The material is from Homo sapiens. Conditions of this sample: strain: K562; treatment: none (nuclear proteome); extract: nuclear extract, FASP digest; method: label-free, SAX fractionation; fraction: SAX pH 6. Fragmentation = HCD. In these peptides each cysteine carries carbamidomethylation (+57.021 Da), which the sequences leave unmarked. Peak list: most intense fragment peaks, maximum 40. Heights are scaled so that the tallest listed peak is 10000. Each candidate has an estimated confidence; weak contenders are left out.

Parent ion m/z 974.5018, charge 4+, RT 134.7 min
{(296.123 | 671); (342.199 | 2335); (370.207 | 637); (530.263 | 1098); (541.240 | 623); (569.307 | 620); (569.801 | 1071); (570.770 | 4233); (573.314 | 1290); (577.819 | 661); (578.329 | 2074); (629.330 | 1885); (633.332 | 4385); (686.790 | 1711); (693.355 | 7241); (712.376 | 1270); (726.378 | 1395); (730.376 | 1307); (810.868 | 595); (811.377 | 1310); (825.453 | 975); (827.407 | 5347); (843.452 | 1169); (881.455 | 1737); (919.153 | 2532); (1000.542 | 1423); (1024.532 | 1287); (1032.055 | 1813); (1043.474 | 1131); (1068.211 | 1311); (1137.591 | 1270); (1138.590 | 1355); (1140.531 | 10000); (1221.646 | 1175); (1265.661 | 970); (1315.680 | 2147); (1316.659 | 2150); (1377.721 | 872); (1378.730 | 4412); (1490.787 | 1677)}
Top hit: LVEVHDPPLHQPSANKPKPPTMLDIPSEPCSLTIH
How sure: good
Modified residues: only the fixed ones; Molecular formula: C173H276N46O52S2; Intensity explained: 64%; Bonds covered: 11 of 34; Organism: Homo sapiens; Measured neutral mass: 3893.978 Da
Labelled peaks:
b_3+ 342.199
y_3+ 370.207
b_10++ 569.307
y_10++ 570.770
int(PPLHQ) 573.314
b_5+ 578.329
b_11++ 633.332
b_6+ 693.355
y_7+ 827.407
b_24+++ 881.455
b_25+++ 919.153
b_9+ 1000.542
y_9+ 1043.474
y_29+++ 1068.211
b_10+ 1137.591
b_10+ isotope 1138.590
y_10+ 1140.531
b_11+ 1265.661
y_24++ 1315.680